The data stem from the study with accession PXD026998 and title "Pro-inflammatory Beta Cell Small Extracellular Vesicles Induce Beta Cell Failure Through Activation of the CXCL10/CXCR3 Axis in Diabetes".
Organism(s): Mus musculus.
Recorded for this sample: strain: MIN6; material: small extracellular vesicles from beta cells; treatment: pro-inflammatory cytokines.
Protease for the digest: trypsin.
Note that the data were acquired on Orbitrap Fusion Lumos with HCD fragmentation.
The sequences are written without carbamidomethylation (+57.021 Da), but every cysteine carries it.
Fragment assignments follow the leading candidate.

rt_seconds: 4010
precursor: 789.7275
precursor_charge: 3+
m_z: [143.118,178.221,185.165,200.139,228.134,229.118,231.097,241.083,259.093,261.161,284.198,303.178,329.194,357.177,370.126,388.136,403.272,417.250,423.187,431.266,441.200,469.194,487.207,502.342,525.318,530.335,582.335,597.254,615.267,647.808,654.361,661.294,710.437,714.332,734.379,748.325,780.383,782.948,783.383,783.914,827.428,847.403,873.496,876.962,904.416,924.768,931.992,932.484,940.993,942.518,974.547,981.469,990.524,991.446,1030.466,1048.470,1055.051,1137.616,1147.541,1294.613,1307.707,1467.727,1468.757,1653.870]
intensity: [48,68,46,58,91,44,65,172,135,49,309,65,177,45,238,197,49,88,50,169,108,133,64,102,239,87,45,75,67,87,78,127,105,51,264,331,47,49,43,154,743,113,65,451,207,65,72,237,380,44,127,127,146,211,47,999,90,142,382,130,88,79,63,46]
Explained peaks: 329.194 (y3); 525.318 (y5); 710.437 (y7); 873.496 (y8); 974.547 (y9); 1137.616 (y10); 1307.707 (y12); 654.361 (y12^2+); 734.379 (y13^2+); 783.914 (y14^2+); 1653.870 (y15); 827.428 (y15^2+); 876.962 (y16^2+); 940.993 (y17^2+); 990.524 (y18^2+); 1055.051 (y19^2+); 259.093 (b2); 388.136 (b3); 487.207 (b4); 615.267 (b5); 714.332 (b6); 931.992 (y17-H2O^2+); 932.484 (y17-NH3^2+); 241.083 (b2-H2O); 370.126 (b3-H2O); 469.194 (b4-H2O); 597.254 (b5-H2O); 231.097 (a2); 200.139 (int VQ-CO); 228.134 (int VQ); 229.118 (int EV); 357.177 (int EVQ)
Assignment: EEEVQVSVCGLYTYGKPVPGR (secure)
Modified residues: only the fixed ones
Elemental formula: C104H163N27O34S
Share of listed intensity explained: 53%
Species: Bos taurus
Neutral mass: 2366.161 Da
Cleavage: one end was not made by the enzyme
Residues the ladder does not order: G10-L11, G15-K16, P17-V18, P19-R21